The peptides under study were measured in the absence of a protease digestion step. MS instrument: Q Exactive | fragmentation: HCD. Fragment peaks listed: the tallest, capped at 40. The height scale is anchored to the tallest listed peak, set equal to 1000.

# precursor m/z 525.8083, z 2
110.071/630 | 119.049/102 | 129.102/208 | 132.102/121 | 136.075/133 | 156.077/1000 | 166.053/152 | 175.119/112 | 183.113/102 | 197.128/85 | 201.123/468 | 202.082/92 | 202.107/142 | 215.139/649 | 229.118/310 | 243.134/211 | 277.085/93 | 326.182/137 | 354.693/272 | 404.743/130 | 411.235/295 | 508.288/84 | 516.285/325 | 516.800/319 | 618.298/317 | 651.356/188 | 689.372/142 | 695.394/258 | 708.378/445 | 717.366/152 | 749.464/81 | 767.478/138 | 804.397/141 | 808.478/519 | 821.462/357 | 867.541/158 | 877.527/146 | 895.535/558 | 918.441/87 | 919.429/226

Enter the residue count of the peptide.
Its length is 9 residues.

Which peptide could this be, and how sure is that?
  EIIARIAQH, very strong, 98%

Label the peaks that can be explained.
y1 156.077; a2 215.139; Imm-H 110.071; b8 895.535; y7 808.478; precursor-H2O++ 516.800; y6 695.394; b2 243.134; a8 867.541; b8-H2O 877.527; b7 767.478; y7++ 404.743; b7-H2O 749.464

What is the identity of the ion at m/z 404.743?
m/z 404.743, ion y7++, the last 7 residues (IARIAQH), charge 2+.

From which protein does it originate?
Atos homolog protein A (ATOSA, Q32MH5), residues 372 to 380.

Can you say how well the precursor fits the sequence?
By calculation the m/z is 525.8064, which means an error of +3.7 ppm.